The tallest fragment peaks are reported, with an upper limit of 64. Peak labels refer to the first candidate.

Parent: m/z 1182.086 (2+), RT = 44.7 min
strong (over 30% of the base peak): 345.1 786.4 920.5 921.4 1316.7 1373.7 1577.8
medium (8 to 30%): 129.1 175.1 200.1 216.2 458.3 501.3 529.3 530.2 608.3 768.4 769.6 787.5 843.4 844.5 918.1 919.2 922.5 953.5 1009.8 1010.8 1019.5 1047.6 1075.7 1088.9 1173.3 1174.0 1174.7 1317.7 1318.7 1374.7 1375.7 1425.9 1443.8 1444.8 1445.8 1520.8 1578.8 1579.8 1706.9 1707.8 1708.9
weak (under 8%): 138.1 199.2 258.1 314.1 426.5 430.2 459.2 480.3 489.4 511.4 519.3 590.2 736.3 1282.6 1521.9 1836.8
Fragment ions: 175.1 (y1); 199.2 (b2-NH3); 216.2 (b2); 345.1 (b3); 430.2 (a4); 458.3 (b4); 459.2 (b4 isotope); 480.3 (y4); 501.3 (a5); 511.4 (b5-H2O); 529.3 (b5); 530.2 (b5 isotope); 590.2 (y5-H2O); 608.3 (y5); 736.3 (y6); 768.4 (b7-H2O); 786.4 (b7); 787.5 (b7 isotope); 843.4 (b8); 918.1 (y17++); 920.5 (y8); 921.4 (y8 isotope); 953.5 (y18++); 1019.5 (y9); 1047.6 (b10); 1173.3 (prec-H2O++); 1316.7 (y12); 1317.7 (y12 isotope); 1373.7 (y13); 1374.7 (y13 isotope); 1443.8 (b14); 1520.8 (y14); 1521.9 (y14 isotope); 1577.8 (y15); 1578.8 (y15 isotope); 1706.9 (y16); 1707.8 (y16 isotope)
First choice: SQELAKEGFGPLSVPSQQSSMR
Probability correct: 0.99
Modified residues: none
Elemental formula: C100H163N29O35S
Calculated monoisotopic mass: 2362.1587 Da
Matched intensity: 71%
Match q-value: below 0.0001
Order not shown by the fragments: S1-Q2, P11-S13, P15-S16, S19-M21

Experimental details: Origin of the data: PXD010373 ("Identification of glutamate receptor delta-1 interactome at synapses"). In terms of species, the sample is from Mus musculus. Conditions of this sample: strain: Swiss; material: brain synaptic membrane fraction; time: postnatal day 15; extract: immunoprecipitation, on-bead tryptic digest. The protein sample was treated with trypsin for digestion. Acquired on Orbitrap Fusion Lumos with HCD. The fragment scans are low resolution (about ±0.5 m/z).